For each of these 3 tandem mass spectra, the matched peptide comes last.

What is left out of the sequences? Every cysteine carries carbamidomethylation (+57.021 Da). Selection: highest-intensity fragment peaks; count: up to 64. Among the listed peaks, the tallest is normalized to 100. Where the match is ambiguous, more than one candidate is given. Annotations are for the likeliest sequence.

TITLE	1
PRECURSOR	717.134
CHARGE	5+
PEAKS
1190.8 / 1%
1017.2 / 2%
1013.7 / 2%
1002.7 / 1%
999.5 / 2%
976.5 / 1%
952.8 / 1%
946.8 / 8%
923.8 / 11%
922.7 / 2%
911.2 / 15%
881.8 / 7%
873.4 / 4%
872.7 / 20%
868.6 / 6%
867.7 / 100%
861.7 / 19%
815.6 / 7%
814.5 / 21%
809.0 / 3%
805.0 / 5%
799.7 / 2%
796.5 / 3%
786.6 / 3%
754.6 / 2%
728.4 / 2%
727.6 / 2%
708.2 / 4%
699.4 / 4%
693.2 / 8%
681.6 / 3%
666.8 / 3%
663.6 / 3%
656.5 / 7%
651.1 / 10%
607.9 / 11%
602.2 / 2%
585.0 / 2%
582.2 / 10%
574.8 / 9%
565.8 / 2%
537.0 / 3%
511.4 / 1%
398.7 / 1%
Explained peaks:
y18-H2O+++: 582.2
y6+: 656.5
y7+: 727.6
b7+: 786.6
y8-H2O+: 796.5
b14++: 805.0
y8+: 814.5
y8+ 13C: 815.6
b15++: 861.7
b24+++: 867.7
y18-H2O++: 872.7
y18++: 881.8
b16++: 911.2
b26+++: 923.8
b18++: 1017.2
Proposed peptide: AYHENNGEGHRDEVIVPDSAHGTNPASASFAGFK 0.90
Chemical formula: C154H225N47O53
Bonds covered: 9 of 33
Residues the ladder does not order: A1-G7, E8-V14, P17-D18, S19-N24, P25-A26, S29-K34

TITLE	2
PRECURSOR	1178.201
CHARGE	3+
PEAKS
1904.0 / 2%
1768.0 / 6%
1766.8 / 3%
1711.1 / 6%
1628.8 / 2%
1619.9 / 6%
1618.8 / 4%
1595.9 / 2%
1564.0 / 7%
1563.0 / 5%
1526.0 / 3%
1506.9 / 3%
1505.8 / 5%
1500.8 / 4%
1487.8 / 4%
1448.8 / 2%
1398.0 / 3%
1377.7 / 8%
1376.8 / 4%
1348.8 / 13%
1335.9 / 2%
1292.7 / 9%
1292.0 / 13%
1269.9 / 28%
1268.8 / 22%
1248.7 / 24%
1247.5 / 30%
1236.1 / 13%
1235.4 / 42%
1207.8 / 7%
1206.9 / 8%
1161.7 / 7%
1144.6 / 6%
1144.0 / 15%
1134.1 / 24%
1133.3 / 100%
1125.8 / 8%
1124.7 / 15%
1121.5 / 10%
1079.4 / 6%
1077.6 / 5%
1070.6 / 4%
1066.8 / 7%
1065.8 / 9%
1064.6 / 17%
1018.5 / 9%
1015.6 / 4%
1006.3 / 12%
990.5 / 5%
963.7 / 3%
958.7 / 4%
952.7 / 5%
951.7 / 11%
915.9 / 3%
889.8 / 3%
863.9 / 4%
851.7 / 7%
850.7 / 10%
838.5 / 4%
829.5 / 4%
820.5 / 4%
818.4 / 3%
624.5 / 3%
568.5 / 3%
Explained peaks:
y12++: 624.5
b7+: 838.5
b8+: 951.7
b8+ 13C: 952.7
y9+: 1006.3
b9+: 1064.6
b9+ 13C: 1065.8
b19++: 1079.4
b10+: 1121.5
y21++: 1133.3
b20++: 1144.0
y23++: 1235.4
y12+: 1247.5
y12+ 13C: 1248.7
b11+: 1268.8
y24++: 1292.0
b24++: 1292.7
y29++: 1564.0
y16+: 1618.8
b15+: 1768.0
Proposed peptide: YKDQGFVILGFPCNQFGGQEPGSGEEAAQNCK 0.90
Chemical formula: C153H226N42O51S2
Bonds covered: 12 of 31
Residues the ladder does not order: Y1-D3, Q4-V7, P12-Q15, G17-Q19, P21-S23, E25-K32

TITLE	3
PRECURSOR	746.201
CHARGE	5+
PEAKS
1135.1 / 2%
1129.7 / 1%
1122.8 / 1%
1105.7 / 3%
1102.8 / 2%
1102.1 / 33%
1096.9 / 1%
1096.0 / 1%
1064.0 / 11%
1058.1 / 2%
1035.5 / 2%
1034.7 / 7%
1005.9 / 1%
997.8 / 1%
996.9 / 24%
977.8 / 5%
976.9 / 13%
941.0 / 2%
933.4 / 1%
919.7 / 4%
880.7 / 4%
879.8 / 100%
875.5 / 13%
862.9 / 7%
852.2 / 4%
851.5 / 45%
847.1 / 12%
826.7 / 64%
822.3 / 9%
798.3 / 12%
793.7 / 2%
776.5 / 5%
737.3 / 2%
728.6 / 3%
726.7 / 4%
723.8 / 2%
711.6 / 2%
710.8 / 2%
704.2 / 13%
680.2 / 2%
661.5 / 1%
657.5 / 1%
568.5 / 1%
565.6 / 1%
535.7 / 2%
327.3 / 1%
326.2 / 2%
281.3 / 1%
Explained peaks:
y14++: 851.5
y26+++: 996.9
y27+++: 1034.7
y28+++: 1064.0
y29+++: 1102.1
b11-NH3+: 1105.7
Proposed peptide: VILVNSNPATIMTDKEIADKVYIEPLTHDFIAR 0.90
Chemical formula: C168H272N42O51S
Bonds covered: 5 of 32
Residues the ladder does not order: V1-V4, P8-D19, K20-R33

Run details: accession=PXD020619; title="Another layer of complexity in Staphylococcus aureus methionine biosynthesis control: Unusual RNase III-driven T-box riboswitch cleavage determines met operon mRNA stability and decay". In terms of species, the sample is from Staphylococcus aureus subsp. aureus str. Newman. The protein sample was treated with trypsin for digestion. MS2 resolution: low (0.5 m/z tolerance).